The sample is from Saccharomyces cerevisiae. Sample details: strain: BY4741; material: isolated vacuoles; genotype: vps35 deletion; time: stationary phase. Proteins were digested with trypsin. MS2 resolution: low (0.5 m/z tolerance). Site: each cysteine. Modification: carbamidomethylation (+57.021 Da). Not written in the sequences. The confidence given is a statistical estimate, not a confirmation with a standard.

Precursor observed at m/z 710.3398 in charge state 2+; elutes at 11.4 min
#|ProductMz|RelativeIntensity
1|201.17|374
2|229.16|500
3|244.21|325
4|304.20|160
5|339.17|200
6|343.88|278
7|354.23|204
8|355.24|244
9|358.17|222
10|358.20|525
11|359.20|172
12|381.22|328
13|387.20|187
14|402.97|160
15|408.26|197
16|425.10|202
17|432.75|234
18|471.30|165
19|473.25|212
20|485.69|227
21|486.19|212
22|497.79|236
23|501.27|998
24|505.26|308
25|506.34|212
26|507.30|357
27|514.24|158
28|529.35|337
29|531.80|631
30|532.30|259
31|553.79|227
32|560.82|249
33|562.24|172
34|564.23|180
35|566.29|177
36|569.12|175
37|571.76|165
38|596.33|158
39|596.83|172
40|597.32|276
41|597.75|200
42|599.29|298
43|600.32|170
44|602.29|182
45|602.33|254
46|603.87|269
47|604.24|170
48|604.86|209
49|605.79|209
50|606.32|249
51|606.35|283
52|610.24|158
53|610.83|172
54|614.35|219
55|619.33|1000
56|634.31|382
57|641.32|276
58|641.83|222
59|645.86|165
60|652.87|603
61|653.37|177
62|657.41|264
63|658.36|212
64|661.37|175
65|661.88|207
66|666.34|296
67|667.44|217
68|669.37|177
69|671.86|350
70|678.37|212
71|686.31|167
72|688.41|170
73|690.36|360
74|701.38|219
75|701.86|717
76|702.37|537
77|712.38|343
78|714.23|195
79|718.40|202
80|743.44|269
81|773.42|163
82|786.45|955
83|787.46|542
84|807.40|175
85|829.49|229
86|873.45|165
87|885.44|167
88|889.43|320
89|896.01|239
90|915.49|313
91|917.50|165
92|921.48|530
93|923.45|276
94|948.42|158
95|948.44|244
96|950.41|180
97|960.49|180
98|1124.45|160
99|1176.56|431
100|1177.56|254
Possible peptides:
1) DLEFEEQREPK | 99%
Chemical formula: C61H94N16O23
Share of listed intensity explained: 27%
Cleavages seen: 8 of 10
Interpreted peaks: 244.21 y2; 529.35 y4; 657.41 y5; 786.45 y6; 915.49 y7; 531.80 y8++; 596.33 y9++; 652.87 y10++; 229.16 b2; 358.20 b3; 505.26 b4; 634.31 b5; 1176.56 b9; 355.24 y3-H2O; 201.17 a2; 701.38 precursor-H2O++; 359.20 b3 13C; 787.46 y6 13C; 1177.56 b9 13C